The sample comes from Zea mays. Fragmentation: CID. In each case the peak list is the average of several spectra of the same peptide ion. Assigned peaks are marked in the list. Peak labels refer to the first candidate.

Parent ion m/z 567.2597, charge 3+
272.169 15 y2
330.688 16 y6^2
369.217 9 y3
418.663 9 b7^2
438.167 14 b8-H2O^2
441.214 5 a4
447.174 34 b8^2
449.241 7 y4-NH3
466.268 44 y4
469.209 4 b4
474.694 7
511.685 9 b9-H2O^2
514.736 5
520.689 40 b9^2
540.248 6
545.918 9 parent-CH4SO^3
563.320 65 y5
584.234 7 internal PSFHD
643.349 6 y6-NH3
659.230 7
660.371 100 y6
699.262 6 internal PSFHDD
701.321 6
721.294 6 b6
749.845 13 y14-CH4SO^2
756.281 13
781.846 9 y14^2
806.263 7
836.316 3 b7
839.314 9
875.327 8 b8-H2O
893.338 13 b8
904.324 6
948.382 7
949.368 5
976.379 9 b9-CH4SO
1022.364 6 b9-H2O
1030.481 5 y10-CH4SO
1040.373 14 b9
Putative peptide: HPSFHDDGM(+15.99)PPPPPR
Chance of being right: 99%
Alternative assignments: nothing close
PTMs: oxidation on M9; Elemental formula: C75H106N22O22S; Theoretical neutral mass: 1698.7573 Da; Explained intensity: 86%; Cleavages seen: 10 of 14; Order taken from the database: P2-F4, H5-D6, P14-R15